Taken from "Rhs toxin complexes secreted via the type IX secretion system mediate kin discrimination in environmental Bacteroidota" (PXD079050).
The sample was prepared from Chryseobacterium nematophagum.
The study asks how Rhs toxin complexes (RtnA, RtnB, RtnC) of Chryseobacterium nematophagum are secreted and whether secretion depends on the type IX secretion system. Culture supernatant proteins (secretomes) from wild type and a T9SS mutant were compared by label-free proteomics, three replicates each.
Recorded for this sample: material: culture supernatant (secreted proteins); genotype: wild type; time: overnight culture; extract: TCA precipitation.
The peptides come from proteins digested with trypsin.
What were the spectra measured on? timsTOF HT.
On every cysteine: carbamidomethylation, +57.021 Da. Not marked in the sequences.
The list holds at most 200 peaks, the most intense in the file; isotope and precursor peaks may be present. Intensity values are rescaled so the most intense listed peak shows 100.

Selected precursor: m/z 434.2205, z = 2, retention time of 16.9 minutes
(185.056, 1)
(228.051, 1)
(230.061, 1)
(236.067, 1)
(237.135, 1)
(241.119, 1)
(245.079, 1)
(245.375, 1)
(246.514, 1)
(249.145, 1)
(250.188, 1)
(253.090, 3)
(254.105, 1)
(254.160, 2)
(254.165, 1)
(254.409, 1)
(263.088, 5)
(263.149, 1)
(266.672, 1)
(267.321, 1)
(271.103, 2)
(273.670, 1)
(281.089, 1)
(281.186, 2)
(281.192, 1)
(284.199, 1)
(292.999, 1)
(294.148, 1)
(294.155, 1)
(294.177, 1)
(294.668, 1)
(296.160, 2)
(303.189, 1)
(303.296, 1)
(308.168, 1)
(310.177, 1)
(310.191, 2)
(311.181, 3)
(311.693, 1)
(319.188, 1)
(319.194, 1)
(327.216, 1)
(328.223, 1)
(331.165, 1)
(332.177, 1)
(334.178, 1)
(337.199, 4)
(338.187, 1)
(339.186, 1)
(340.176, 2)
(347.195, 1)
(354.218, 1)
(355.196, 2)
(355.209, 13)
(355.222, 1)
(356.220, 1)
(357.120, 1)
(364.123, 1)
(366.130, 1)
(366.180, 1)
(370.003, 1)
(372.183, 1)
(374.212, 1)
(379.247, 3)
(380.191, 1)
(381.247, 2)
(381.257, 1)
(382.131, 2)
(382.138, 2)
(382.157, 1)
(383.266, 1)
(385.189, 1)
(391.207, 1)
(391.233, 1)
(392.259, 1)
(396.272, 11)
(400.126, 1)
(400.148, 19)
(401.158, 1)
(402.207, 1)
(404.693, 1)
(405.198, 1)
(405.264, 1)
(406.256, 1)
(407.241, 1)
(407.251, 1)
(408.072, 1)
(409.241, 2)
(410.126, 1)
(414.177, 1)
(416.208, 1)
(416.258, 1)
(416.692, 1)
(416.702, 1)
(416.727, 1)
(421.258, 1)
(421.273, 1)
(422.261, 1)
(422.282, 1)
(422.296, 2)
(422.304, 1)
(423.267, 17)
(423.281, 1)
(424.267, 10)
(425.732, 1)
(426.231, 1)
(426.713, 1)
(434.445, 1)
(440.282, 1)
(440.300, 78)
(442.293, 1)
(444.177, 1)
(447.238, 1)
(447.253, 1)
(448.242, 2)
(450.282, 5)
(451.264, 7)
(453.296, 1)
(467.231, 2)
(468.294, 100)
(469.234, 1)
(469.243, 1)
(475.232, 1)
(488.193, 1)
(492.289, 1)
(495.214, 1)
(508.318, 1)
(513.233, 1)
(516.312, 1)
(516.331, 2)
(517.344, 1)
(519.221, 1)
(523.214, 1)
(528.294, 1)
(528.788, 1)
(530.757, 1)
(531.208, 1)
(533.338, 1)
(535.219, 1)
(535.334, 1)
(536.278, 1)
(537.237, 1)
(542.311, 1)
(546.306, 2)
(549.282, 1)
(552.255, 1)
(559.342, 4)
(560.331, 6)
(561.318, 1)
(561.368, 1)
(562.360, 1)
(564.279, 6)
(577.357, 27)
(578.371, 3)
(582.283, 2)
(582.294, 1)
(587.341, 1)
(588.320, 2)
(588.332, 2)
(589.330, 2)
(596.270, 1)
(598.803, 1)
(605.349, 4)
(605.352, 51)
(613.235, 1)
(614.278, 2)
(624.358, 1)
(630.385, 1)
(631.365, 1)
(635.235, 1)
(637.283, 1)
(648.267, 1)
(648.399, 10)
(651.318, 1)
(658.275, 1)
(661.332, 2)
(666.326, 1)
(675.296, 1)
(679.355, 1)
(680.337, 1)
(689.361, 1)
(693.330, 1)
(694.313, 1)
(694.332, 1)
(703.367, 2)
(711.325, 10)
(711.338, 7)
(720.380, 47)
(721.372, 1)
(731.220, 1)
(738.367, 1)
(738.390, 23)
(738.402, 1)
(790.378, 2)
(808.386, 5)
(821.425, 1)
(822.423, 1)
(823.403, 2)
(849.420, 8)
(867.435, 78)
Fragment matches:
b4: 468.294
a4: 440.300
precursor: 867.435
b5: 605.352
b6: 720.380
a5: 577.357
y3: 400.148
b3: 355.209
y6: 711.325
b4-NH3: 451.264
internal PTIHD: 564.279
y2: 263.088
b4-H2O: 450.282
b3-H2O: 337.199
y5: 614.278
b5-NH3: 588.320
b2: 254.160
y3-H2O: 382.138
y4: 513.233
y2-H2O: 245.079
internal IHD: 366.180
b5-NH3++: 294.668
y5-H2O: 596.270
b5-H2O++: 294.177
a3: 327.216
b3-NH3: 338.187
b2-NH3: 237.135
b5-H2O: 587.341
Putative peptide: RPTIHDE - confident, 99%
Formula: C36H58N12O13
Mass error: +2.1 ppm
Share of listed intensity explained: 66%
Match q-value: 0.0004
Protein: CHAP domain-containing protein (D1632_15870, A0A3M7L8V7)
Organism: Chryseobacterium nematophagum
Neutral mass: 866.426 Da
Cleavage: one end was not made by the enzyme
Residues the ladder does not order: none